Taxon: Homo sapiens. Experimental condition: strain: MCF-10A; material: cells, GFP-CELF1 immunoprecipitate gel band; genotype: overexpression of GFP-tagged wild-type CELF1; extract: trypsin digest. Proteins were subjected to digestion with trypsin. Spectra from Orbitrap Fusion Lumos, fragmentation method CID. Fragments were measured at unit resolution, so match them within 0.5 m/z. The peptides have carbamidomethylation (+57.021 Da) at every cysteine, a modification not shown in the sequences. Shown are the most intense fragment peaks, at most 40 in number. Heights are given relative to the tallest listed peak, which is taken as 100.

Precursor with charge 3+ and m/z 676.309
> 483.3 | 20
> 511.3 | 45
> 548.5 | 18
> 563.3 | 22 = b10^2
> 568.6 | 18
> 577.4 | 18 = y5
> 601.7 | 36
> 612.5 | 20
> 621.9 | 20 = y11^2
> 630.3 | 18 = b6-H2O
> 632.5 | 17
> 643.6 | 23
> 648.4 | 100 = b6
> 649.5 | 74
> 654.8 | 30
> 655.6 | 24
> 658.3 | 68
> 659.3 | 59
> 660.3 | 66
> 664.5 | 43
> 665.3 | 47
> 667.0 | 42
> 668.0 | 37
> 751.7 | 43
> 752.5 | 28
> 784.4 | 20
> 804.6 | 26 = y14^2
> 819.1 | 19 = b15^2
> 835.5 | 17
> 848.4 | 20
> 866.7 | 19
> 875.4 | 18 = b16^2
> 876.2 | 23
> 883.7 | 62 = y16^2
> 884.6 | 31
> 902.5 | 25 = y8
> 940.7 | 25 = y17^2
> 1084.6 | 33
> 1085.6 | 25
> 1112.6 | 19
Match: M[Oxidation]NGTLDHPDQPDLDAIKM
Certainty: firm, 99%
Mods: oxidation on M1
Chemical formula: C84H135N23O31S2
Calculated mass: 2025.9136 Da
Intensity explained: 27%
Cleavages seen: 9 of 17
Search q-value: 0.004
Protein: CUGBP Elav-like family member 1 (CELF1, Q92879)
Protein positions: 1-18
Species: Homo sapiens
Peptide ends: one end was not made by the enzyme